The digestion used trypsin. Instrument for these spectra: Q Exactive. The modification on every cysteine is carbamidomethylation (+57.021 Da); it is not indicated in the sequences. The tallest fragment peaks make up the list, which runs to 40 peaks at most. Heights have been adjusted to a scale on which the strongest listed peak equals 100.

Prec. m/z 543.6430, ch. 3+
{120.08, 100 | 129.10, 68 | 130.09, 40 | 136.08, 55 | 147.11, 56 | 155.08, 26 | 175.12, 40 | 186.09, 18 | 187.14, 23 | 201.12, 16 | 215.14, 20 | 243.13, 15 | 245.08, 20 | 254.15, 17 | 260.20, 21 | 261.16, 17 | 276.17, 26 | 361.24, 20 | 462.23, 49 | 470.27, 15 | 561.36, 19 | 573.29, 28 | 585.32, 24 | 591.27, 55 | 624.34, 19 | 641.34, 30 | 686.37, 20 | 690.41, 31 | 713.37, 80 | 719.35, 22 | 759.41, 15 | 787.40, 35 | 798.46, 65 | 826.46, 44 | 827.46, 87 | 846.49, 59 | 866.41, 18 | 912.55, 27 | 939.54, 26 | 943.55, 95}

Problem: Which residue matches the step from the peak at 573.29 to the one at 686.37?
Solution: For a gap of 113.08, the match is leucine or isoleucine (L/I), with residue mass 113.08.

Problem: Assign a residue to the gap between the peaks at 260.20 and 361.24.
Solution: The distance between the peaks is 101.04, which fits the residue mass of threonine (T), 101.05.

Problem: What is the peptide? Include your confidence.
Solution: TKDEVLPGVETVTLK - 99%

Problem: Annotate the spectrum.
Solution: y1+ at 147.11; y2+ at 260.20; y3+ at 361.24; y5+ at 561.36; y6+ at 690.41; y8+ at 846.49; y9+ at 943.55; b5+ at 573.29; b6+ at 686.37; y1-H2O+ at 129.10; y1-NH3+ at 130.09; internal PGV at 254.15

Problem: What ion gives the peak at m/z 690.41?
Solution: The ion y6+ gives the peak at m/z 690.41; it corresponds to the last 6 residues (ETVTLK), charge 1+.